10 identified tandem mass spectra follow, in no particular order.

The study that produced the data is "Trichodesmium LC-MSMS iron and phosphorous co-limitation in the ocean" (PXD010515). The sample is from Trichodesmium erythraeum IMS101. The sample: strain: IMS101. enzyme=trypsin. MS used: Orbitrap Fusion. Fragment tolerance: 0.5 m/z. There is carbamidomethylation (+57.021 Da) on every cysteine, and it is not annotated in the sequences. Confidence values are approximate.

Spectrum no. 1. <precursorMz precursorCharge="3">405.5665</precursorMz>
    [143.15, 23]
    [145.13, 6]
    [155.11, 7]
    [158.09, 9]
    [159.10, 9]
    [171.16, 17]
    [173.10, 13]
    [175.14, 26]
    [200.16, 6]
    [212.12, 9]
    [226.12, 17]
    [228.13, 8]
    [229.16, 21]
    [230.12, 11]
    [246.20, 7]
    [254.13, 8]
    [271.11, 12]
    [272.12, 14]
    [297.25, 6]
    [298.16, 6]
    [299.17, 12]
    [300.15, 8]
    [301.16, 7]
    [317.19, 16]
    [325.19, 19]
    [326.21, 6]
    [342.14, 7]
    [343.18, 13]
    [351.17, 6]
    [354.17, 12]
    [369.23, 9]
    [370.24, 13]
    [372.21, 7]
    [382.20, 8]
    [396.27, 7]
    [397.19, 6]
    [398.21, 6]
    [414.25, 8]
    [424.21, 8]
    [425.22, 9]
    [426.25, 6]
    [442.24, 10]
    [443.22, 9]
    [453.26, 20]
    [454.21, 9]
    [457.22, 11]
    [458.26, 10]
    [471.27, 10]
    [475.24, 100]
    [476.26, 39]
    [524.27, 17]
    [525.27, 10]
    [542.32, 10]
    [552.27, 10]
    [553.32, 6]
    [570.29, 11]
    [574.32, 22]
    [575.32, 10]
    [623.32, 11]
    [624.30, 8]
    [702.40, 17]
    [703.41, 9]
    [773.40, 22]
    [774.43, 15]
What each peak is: y1 +R = 175.14, y2 +A = 246.20, y3 +A = 317.19, y3^2 = 159.10, y5 +AS = 475.24, y6 +V = 574.32, y8 +GA = 702.40, y9 +A = 773.40, b2 +VA = 171.16, b3 +T = 272.12, b4 +A = 343.18, b5 +V = 442.24, b7 +AG = 570.29, y1-NH3 = 158.09, y2-H2O = 228.13, y2-NH3 = 229.16, y3-H2O = 299.17, y5-H2O = 457.22, b3-H2O = 254.13, b4-H2O = 325.19, b5-H2O = 424.21, b7-H2O = 552.27, b8-H2O = 623.32, a2 = 143.15, a5 = 414.25, y5 13C = 476.26, y6 13C = 575.32, y8 13C = 703.41
Top hit: VATAVAGAVASAAR
Estimated probability: 0.99
Alternative assignments: n/a
Source protein: Malate dehydrogenase (Oxaloacetate decarboxylating) (Tery_3983, Q10XL6)

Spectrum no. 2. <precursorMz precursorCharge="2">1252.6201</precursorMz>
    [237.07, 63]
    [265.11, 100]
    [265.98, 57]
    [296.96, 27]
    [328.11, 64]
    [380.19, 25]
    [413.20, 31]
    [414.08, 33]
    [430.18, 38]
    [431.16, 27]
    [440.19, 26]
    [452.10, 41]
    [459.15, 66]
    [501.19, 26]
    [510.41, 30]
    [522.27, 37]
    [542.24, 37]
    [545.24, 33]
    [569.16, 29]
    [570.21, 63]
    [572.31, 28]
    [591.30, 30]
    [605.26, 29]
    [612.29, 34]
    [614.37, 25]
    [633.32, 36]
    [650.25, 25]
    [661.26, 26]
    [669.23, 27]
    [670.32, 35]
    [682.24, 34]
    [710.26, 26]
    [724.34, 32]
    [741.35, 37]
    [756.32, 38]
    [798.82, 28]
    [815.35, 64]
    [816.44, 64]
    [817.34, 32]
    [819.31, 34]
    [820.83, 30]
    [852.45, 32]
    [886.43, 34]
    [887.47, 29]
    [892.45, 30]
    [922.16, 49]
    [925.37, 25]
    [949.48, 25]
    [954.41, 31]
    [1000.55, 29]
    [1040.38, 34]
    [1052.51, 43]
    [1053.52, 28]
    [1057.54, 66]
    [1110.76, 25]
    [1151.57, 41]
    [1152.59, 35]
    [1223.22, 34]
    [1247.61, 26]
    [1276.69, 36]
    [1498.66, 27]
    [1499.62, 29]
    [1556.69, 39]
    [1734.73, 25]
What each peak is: y7 = 815.35, y8 +A = 886.43, y9 +N = 1000.55, y10 +G = 1057.54, y15 = 1498.66, b2 +TY = 265.11, b8 = 949.48, b12 = 1247.61, b5-H2O = 633.32, b7-NH3 = 819.31, a2 = 237.07, y15 13C = 1499.62
Top hit: TYIWSANIGGAIAEGNAPDDLEVK
Estimated probability: 0.90
Alternative assignments: n/a
Source protein: Multicopper oxidase, type 2 (Tery_5023, Q10UY9)

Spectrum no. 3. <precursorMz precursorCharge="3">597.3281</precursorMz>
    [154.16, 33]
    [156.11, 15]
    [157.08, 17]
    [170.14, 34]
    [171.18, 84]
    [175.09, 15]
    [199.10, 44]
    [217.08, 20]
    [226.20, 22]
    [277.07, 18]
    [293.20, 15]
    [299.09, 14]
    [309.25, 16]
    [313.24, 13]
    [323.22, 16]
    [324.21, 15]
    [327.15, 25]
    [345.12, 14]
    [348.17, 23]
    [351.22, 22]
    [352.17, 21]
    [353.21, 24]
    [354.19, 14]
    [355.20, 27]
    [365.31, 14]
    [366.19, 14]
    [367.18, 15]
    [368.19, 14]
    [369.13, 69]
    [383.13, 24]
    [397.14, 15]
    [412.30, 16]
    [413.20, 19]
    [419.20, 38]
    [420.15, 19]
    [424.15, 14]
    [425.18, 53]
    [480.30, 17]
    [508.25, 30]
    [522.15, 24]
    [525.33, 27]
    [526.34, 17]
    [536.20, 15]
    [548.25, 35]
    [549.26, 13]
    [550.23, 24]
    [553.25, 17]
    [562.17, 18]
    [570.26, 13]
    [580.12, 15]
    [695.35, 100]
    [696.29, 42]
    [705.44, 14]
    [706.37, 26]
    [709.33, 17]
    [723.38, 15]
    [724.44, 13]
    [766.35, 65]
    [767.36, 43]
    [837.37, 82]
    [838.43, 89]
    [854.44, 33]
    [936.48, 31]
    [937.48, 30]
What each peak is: y1 +R = 175.09, y3 +LM = 419.20, y4 +E = 548.25, y5 +F = 695.35, y5^2 = 348.17, y6 +A = 766.35, y7 +A = 837.37, y8 +V = 936.48, b4 = 412.30, b5 +I = 525.33, b7 +PT = 723.38, b8 +M = 854.44, y1-H2O = 157.08, b5-NH3 = 508.25, b7-H2O = 705.44, b7-NH3 = 706.37, a2 = 199.10, y4 13C = 549.26, y5 13C = 696.29
Top hit: LLANIPTMVAAFELMR
Estimated probability: 0.99
Alternative assignments: n/a
Source protein: Citrate synthase (Tery_1580, Q115G4)

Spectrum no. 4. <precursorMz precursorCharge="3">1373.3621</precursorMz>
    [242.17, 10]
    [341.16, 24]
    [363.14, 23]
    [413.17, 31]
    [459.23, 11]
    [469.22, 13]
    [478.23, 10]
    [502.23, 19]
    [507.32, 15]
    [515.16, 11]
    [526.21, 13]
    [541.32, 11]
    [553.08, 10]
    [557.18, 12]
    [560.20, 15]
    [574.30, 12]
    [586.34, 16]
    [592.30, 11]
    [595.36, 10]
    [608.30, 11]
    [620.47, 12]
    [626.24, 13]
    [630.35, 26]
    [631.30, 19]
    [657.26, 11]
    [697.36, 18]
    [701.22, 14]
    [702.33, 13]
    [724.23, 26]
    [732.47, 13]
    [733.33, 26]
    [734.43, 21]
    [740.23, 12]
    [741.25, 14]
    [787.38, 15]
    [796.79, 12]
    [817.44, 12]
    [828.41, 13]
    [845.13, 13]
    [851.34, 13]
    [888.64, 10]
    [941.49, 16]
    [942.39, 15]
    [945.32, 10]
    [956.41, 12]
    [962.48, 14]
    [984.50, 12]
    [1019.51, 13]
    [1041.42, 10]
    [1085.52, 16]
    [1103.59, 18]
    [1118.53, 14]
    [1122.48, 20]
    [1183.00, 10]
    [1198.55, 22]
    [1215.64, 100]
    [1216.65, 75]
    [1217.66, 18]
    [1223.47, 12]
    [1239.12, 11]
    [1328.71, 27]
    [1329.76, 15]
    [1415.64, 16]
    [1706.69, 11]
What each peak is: y4 = 502.23, y6 +GA = 630.35, y9 +NFA = 962.48, y11 +GV = 1118.53, y12 +P = 1215.64, y12^2 = 608.30, y13 +L = 1328.71, b6 = 620.47, b7 +L = 733.33, b11 = 1103.59, a6 = 592.30, y13 13C = 1329.76
Top hit: LLANAHLPGTDLTGAM(ox)LPEADFYQAYLPGVNFAGANLQK
Estimated probability: 0.90
Alternative assignments: n/a
Source protein: Pentapeptide repeat (Tery_4286, Q10WU2)

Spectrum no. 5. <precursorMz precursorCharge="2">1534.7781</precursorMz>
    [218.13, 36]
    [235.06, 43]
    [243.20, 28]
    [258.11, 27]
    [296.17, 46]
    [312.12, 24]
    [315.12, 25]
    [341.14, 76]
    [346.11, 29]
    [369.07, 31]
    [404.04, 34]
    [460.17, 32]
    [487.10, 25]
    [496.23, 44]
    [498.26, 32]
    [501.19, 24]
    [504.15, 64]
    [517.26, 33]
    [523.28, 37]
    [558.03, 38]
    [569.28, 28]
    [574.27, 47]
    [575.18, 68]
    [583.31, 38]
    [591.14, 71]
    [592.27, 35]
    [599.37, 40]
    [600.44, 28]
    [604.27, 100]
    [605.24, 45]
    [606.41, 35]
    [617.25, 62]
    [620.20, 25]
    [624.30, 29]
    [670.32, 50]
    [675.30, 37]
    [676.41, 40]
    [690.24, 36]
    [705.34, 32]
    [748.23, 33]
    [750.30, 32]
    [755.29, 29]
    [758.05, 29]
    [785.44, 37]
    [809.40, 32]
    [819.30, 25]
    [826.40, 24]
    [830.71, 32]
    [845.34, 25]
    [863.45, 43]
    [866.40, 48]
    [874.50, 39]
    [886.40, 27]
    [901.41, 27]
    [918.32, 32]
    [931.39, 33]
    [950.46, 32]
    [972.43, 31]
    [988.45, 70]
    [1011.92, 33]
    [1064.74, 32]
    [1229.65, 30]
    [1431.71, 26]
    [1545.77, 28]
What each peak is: y2 +AK = 218.13, y3 +W = 404.04, y4 +L = 517.26, y5 +S = 604.27, y6 +A = 675.30, y8 +QA = 874.50, y9 +N = 988.45, y12 +GAI = 1229.65, y14 +TT = 1431.71, y15 +N = 1545.77, b7-H2O = 670.32, y5 13C = 605.24
Top hit: FVGASPENYVIFAQNTTGAINQAASLWAK
Estimated probability: 0.90
Alternative assignments: n/a
Source protein: Aminotransferase, class V (Tery_0201, Q119Y4)

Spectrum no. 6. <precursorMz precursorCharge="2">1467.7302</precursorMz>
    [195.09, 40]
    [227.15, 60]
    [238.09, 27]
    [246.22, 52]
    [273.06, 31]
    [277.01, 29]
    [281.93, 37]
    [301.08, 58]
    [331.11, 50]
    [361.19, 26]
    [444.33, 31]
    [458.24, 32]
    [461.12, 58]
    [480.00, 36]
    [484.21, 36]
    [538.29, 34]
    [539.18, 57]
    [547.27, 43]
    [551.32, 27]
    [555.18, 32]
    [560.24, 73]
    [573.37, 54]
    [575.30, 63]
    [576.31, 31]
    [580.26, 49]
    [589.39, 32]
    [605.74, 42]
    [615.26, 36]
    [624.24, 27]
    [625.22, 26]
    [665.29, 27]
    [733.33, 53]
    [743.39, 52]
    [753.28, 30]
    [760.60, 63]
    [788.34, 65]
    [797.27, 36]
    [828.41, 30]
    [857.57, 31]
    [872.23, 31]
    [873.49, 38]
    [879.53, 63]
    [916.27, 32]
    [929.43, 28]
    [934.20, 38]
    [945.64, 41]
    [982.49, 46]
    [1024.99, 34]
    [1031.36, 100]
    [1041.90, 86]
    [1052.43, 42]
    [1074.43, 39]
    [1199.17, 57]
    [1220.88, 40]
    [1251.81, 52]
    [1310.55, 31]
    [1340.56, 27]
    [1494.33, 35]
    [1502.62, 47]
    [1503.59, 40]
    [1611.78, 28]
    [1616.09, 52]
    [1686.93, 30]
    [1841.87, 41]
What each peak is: y2 +VK = 246.22, y3 +D = 361.19, y7 = 760.60, y8 +L = 873.49, y17^2 = 945.64, y19^2 +KE = 1074.43, b4 = 461.12, b7 +LVD = 788.34, b8 +K = 916.27
Top hit: LAEM(ox)LVDKETVDSDELQELLATNDVK
Estimated probability: 0.90
Alternative assignments: n/a
Source protein: ATP-dependent zinc metalloprotease FtsH (ftsH, Q10Y67)

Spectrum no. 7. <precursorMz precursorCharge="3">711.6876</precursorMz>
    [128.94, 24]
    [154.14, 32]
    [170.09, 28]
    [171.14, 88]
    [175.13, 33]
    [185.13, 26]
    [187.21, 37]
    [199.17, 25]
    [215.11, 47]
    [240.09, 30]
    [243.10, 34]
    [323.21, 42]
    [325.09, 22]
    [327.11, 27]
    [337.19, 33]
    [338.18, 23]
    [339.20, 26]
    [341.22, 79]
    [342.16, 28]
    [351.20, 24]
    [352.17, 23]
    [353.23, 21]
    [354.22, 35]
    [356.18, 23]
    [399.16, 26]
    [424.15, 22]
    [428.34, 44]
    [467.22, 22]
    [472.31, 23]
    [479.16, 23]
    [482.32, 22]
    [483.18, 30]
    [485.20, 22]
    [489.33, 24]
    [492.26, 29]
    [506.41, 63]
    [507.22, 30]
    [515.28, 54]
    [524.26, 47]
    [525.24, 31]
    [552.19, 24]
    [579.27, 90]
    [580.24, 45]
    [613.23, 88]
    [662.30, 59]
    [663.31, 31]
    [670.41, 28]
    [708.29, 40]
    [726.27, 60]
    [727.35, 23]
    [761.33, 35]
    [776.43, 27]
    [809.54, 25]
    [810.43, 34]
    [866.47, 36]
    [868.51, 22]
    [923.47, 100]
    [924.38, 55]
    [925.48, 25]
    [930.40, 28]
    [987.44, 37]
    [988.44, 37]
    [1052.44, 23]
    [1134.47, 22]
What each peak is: y1 +R = 175.13, y4 +GM(ox)L = 492.26, y5 +S = 579.27, y6 +F = 726.27, y8 +GF = 930.40, y9 +G = 987.44, y10 +F = 1134.47, y14^2 = 761.33, b2 +EL = 243.10, b3 +I = 356.18, b4 +E = 485.20, b5 +Q = 613.23, b17^2 = 923.47, b4-H2O = 467.22, a2 = 215.11, y5 13C = 580.24, y6 13C = 727.35
Top hit: ELIEQPAAFFGGFFSGM(ox)LR
Estimated probability: 0.99
Alternative assignments: n/a
Source protein: Uncharacterized protein (Tery_2238, Q112V7)

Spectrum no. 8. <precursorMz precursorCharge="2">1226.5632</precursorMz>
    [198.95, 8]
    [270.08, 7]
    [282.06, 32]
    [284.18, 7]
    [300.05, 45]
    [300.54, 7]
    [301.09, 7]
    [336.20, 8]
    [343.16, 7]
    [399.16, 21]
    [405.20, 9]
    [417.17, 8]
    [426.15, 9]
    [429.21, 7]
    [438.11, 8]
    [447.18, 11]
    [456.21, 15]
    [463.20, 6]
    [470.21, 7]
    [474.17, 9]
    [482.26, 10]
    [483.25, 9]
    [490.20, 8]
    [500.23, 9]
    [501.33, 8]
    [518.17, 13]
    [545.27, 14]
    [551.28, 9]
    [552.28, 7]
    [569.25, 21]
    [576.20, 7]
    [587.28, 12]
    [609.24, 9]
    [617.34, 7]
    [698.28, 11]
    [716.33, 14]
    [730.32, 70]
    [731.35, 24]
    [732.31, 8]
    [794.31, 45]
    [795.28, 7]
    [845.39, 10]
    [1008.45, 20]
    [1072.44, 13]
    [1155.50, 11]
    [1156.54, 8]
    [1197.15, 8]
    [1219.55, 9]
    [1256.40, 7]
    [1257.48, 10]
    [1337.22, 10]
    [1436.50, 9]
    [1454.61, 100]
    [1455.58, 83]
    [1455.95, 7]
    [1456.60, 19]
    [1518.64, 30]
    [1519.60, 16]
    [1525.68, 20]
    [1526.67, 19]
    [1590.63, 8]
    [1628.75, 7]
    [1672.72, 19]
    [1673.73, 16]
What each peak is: y3 +MVR = 405.20, y4 +M(ox) = 552.28, y5 +G = 609.24, y7 +GQ = 794.31, y9 +YD = 1072.44, y10 +F = 1219.55, y13 +PTT = 1518.64, b4 = 417.17, b5 +G = 474.17, b6 +L = 587.28, b7 +E = 716.33, b2-H2O = 198.95, b3-H2O = 300.05, b4-H2O = 399.16, b5-H2O = 456.21, b6-H2O = 569.25, b7-H2O = 698.28, b8-H2O = 845.39, b14-H2O = 1525.68, y13 13C = 1519.60, b14-H2O 13C = 1526.67
Top hit: DTTVGLEFAPTTFYDGQGM(ox)MVR
Estimated probability: 0.85
Alternative assignments: DTTVGLEFAPTTFYDGQGMM(ox)VR, 0.15
Positional isomers that this scan does not fully resolve.
Source protein: Extracellular solute-binding protein, family 3 (Tery_1998, Q113S7)

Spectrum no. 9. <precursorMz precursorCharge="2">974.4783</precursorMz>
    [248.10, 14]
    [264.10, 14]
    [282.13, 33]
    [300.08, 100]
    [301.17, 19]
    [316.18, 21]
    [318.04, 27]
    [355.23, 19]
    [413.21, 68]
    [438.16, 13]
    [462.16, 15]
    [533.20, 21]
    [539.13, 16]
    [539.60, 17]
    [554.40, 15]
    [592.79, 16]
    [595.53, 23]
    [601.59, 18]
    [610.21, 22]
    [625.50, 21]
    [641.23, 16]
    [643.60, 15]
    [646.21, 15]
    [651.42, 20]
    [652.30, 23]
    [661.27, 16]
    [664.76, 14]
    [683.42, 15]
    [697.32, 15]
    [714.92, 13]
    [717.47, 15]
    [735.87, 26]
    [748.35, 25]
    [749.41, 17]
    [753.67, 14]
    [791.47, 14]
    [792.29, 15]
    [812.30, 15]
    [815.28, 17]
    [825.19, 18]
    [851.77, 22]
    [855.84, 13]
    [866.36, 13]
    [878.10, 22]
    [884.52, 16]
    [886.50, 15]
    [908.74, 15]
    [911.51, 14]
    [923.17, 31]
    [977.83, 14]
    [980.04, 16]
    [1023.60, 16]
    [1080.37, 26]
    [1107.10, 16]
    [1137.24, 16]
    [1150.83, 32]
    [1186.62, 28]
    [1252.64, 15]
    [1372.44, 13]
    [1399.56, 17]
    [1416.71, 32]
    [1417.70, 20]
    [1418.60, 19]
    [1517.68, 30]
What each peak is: y5 = 533.20, y6 +Q = 661.27, y7 +S = 748.35, y13 = 1416.71, y14 +T = 1517.68, y16^2 +TI = 866.36, b3 +(ac)-SST = 318.04, b3-H2O = 300.08, b4-H2O = 413.21, y13 13C = 1417.70
Top hit: (ac)-SSTITPSQENISQLSDAK
Estimated probability: 0.90
Alternative assignments: n/a
Source protein: Transport permease protein (Tery_1079, Q116X6)

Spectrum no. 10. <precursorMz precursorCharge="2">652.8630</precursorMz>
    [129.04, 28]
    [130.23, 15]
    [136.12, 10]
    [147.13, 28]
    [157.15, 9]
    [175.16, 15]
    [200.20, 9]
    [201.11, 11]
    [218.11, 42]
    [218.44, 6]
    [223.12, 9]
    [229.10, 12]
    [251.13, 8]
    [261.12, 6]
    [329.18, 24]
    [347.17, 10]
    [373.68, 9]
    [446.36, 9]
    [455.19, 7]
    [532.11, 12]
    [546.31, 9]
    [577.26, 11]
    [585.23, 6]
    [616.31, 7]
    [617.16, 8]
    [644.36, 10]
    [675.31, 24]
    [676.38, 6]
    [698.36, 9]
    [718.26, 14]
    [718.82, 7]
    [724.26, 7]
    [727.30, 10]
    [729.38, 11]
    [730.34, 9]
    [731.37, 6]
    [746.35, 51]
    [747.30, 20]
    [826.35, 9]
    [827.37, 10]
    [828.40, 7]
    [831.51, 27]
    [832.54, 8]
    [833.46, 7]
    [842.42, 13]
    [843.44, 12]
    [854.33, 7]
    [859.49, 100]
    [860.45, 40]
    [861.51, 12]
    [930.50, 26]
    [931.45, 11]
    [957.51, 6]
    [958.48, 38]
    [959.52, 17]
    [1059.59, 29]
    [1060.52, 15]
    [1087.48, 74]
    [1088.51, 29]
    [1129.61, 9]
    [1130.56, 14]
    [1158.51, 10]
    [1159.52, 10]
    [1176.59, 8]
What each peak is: y1 +K = 147.13, y2 +A = 218.11, y3 +E = 347.17, y4 +V = 446.36, b4 = 546.31, b5 +E = 675.31, b6 +A = 746.35, b6^2 = 373.68, b7 +L = 859.49, b8 +V = 958.48, b9 +E = 1087.48, b10 +A = 1158.51, y2-H2O = 200.20, y2-NH3 = 201.11, y3-H2O = 329.18, b6-NH3 = 729.38, b7-NH3 = 842.42, a8 = 930.50, a9 = 1059.59, a1 or y1-H2O = 129.04, y10-H2O or a10 = 1130.56, b5 13C = 676.38, b6 13C = 747.30, b7 13C = 860.45, b8 13C = 959.52, b9 13C = 1088.51, b10 13C = 1159.52
Top hit: RLFEEALVEAK
Estimated probability: 0.99
Alternative assignments: n/a
Source protein: RNAse R (Tery_1511, Q115M8)